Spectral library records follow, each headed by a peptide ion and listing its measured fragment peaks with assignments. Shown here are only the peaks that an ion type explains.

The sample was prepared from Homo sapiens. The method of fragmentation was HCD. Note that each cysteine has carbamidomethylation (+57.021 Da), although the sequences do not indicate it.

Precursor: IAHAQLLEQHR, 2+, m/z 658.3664
```text
110.071  463 imm(H),
157.134  119 a2,
175.119  544 y1,
312.178  95 y2,
322.187  662 b3,
393.223  120 b4,
408.197  97 int AHAQ,
440.239  157 y3,
566.305  999 y9^2,
569.279  328 y4,
601.819  336 y10^2,
634.371  119 b6,
649.855  182 p-NH3^2,
682.362  358 y5,
795.445  347 y6,
923.510  669 y7,
994.542  817 y8
```
Estimated probability: 99%

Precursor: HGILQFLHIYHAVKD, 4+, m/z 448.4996
```text
110.072  999 imm(H),
120.081  651 imm(F),
134.045  114 y1,
136.076  61 imm(Y),
195.088  261 b2,
223.156  105 int LH-CO,
228.171  75 int VK,
242.151  72 int LQ,
245.113  67 y2-NH3,
251.151  195 int LH,
262.141  522 y2,
275.162  174 b5^2,
290.164  117 b3-H2O,
308.173  580 b3,
328.177  170 y8^3,
361.208  134 y3,
365.871  109 y9^3,
398.218  93 int FLH,
414.894  56 y10^3,
415.229  78 y10^3 iso1,
421.257  525 b4,
423.230  77 y7^2,
432.247  263 y4,
443.994  63 p-H2O^4,
444.243  463 p-NH3^4,
444.493  509 p-NH3^4 iso1,
453.917  194 b11^3,
473.770  177 b8^2,
491.761  767 y8^2,
530.312  77 b9^2,
548.301  290 y9^2,
549.316  578 b5,
569.312  62 y5,
611.845  161 b10^2,
621.838  401 y10^2,
677.356  96 y11-NH3^2,
685.872  60 y11^2,
696.385  295 b6,
732.372  144 y6,
742.410  79 y12^2,
809.470  73 b7,
845.458  132 y7,
982.523  64 y8
```
Estimated probability: 99%